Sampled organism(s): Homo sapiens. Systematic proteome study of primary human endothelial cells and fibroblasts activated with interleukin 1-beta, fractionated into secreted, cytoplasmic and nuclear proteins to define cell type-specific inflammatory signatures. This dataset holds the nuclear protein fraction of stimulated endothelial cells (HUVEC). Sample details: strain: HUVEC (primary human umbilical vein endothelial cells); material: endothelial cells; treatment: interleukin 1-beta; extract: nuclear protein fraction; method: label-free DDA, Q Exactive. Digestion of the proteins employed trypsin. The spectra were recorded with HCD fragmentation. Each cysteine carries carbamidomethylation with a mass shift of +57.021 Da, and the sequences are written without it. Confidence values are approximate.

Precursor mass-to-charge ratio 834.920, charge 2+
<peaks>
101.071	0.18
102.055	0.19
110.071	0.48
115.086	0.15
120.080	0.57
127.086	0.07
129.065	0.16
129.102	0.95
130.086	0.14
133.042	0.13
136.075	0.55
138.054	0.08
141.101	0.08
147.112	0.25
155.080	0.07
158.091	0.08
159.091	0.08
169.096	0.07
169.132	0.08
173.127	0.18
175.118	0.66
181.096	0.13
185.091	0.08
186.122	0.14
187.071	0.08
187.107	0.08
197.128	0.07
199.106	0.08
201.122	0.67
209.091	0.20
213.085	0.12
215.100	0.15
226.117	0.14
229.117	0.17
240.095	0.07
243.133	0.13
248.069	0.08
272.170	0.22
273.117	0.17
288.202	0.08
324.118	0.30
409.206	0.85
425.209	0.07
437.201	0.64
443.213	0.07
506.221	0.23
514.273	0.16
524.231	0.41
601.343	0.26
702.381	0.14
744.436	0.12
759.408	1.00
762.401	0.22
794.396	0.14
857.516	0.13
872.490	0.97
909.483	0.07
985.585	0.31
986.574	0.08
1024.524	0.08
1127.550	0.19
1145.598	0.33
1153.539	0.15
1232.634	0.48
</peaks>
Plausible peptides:
1) [-17.0265]-QPDISCILGTGGKSPR: 99%
Elemental formula: C70H117N21O24S | Bonds covered: 11 of 15 | Protein: Nuclear pore complex protein Nup107 (NUP107, P57740) | Residues: 73-88 | Measured neutral mass: 1667.825 Da
Matched peaks:
<peaks>
101.071	0.18 "imm(Q)"
102.055	0.19 "unknown"
110.071	0.48 "unknown"
115.086	0.15 "unknown"
120.080	0.57 "unknown"
127.086	0.07 "unknown"
129.065	0.16 "unknown"
129.102	0.95 "unknown"
130.086	0.14 "unknown"
133.042	0.13 "imm(C(cam))"
136.075	0.55 "unknown"
138.054	0.08 "unknown"
141.101	0.08 "unknown"
147.112	0.25 "unknown"
155.080	0.07 "unknown"
158.091	0.08 "y1-NH3+"
159.091	0.08 "unknown"
169.096	0.07 "unknown"
169.132	0.08 "unknown"
173.127	0.18 "IS-CO internal"
175.118	0.66 "y1+"
181.096	0.13 "a2+"
185.091	0.08 "SP internal"
186.122	0.14 "GK internal"
187.071	0.08 "unknown"
187.107	0.08 "unknown"
197.128	0.07 "unknown"
199.106	0.08 "unknown"
201.122	0.67 "IS internal"
209.091	0.20 "b2+"
213.085	0.12 "PD internal"
215.100	0.15 "unknown"
226.117	0.14 "unknown"
229.117	0.17 "DI internal"
240.095	0.07 "unknown"
243.133	0.13 "unknown"
248.069	0.08 "SC internal"
272.170	0.22 "y2+"
273.117	0.17 "GTGG internal"
288.202	0.08 "unknown"
324.118	0.30 "b3+"
409.206	0.85 "a4+"
425.209	0.07 "unknown"
437.201	0.64 "b4+"
443.213	0.07 "unknown"
506.221	0.23 "b5-H2O+"
514.273	0.16 "unknown"
524.231	0.41 "b5+"
601.343	0.26 "y6+"
702.381	0.14 "y7+"
744.436	0.12 "unknown"
759.408	1.00 "y8+"
762.401	0.22 "unknown"
794.396	0.14 "unknown"
857.516	0.13 "unknown"
872.490	0.97 "y9+"
909.483	0.07 "unknown"
985.585	0.31 "y10+"
986.574	0.08 "unknown"
1024.524	0.08 "unknown"
1127.550	0.19 "unknown"
1145.598	0.33 "y11+"
1153.539	0.15 "unknown"
1232.634	0.48 "y12+"
</peaks>